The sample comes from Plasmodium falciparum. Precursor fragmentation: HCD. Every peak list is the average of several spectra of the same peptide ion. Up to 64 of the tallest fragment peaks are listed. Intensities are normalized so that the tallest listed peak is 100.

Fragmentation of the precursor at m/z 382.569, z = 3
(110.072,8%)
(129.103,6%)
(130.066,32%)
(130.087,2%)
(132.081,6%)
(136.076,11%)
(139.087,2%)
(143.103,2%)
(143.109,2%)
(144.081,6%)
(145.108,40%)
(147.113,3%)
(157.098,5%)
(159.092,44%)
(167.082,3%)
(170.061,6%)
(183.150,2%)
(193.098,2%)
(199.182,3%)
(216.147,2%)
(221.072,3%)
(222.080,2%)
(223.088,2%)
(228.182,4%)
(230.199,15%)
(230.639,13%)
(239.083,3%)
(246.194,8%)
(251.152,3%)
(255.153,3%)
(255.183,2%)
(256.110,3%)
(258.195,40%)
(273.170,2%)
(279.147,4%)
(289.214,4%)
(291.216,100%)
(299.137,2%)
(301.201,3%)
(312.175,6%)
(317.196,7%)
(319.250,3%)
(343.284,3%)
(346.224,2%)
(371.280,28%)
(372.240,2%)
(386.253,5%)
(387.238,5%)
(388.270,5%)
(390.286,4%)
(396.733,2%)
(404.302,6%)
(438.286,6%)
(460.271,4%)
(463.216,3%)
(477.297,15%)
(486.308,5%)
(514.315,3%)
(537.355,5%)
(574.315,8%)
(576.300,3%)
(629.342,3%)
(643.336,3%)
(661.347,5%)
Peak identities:
* 291.216 = y1+ +K(itraq4)
* 477.297 = y2+ +W
* 258.195 = b1+ +(itraq4)-L
* 371.280 = b2+ +L
* 460.271 = y2-NH3+
* 230.639 = y2-NH3++
* 574.315 = y3-NH3+
* 661.347 = y4-NH3+
* 537.355 = b4-H2O+
* 230.199 = a1+
* 343.284 = a2+
* 299.137 = internal PSN
* 159.092 = imm(W)
* 145.108 = cleaved tag
Possible identities:
  (itraq4)-LLPSNWK(itraq4): near certain
PTMs: an iTRAQ 4-plex tag on the N-terminus and an iTRAQ 4-plex tag on K7; Elemental formula: C49[13C]6H88N12[15N]2O12; Bonds covered: 4 of 6